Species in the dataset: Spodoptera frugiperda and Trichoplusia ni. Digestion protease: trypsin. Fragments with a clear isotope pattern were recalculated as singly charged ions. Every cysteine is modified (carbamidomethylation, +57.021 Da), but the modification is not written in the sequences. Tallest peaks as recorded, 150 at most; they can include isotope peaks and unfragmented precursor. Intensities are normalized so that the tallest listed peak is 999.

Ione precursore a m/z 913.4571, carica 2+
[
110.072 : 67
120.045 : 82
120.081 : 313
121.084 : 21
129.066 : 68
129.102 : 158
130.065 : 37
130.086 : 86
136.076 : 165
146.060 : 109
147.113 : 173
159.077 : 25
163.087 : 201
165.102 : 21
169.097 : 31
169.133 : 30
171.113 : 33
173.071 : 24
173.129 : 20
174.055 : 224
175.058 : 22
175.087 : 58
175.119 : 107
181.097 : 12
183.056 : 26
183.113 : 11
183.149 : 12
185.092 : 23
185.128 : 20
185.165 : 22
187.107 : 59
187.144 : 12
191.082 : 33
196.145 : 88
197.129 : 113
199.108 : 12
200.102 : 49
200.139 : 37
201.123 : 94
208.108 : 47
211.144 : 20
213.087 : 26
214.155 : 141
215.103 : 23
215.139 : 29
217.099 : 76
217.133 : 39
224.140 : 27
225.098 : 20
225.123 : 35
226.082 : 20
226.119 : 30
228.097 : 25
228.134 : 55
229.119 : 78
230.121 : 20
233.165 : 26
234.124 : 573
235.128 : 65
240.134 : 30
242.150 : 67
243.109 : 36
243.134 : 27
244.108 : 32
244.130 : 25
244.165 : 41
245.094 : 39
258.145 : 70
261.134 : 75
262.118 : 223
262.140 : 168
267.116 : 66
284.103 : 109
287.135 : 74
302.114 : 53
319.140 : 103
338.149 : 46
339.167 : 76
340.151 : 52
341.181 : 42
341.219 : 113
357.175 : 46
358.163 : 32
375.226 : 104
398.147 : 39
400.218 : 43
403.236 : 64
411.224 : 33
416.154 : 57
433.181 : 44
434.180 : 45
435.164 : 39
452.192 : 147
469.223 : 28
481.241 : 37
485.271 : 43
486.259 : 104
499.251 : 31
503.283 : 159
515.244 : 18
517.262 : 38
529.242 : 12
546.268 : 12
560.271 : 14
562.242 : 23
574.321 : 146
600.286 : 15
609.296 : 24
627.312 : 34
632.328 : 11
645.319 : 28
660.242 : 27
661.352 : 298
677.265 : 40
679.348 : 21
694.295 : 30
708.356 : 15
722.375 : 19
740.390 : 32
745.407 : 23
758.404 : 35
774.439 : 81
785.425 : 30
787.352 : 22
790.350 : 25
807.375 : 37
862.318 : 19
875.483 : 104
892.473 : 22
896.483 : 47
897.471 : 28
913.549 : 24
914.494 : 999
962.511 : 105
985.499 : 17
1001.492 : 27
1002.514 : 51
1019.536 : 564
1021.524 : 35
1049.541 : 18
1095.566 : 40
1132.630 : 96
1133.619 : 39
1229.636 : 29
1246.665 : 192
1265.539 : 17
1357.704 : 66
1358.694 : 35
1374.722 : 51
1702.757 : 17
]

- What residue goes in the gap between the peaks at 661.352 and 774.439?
  The match is leucine or isoleucine (L/I): gap 113.087, residue mass 113.084.

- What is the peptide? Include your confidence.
  1. NFW[Trp->Kynurenin]QNIGSTISAQIDK [0.90]

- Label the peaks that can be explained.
  imm(F)	120.081
imm(F) 13C	121.084
y1-18	129.102
y1-17	130.086
y1	147.113
int(SA)	159.077
int(IG)	171.113
int(IS-28)	173.129
int(IS-18)	183.113
int(TI-28)	187.144
int(TI-18)	197.129
int(AQ)	200.102
int(NI-28)	200.139
int(IS)	201.123
int(QI-28)	214.155
int(TI)	215.139
int(NI)	228.134
int(ID)	229.119
int(ID) 13C	230.121
a2	234.124
a2 13C	235.128
int(IGS-18)	240.134
int(QI)	242.150
int(QN)	243.109
b2-18	244.108
y2-18	244.130
b2-17	245.094
int(IGS)	258.145
b2	262.118
y2	262.140
int(SAQ)	287.135
int(W[Trp->Kynurenin]Q)	319.140
int(FW[Trp->Kynurenin])	338.149
int(QID)	357.175
y3	375.226
int(ISAQ)	400.218
int(W[Trp->Kynurenin]QN)	433.181
b3-18	434.180
b3-17	435.164
b3	452.192
y4-18	485.271
y4-17	486.259
y4	503.283
int(W[Trp->Kynurenin]QNI)	546.268
b4-18	562.242
y5	574.321
y6	661.352
b5-17	677.265
y13-17^2	679.348
b5	694.295
y7	774.439
b6-17	790.350
b6	807.375
y8	875.483
y9	962.511
y10-17	1002.514
y10	1019.536
y11	1132.630
y12-17	1229.636
y12	1246.665
y13-17	1357.704
y13	1374.722

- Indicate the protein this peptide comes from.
  E3 ubiquitin-protein ligase listerin (LOC126912747, A0A9R0EBW1, Spodoptera frugiperda), residues 484 to 499 (shared; other genes: 1).

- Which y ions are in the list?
  y1, y2, y3, y4, y5, y6, y7, y8, y9, y10, y11, y12 and y13.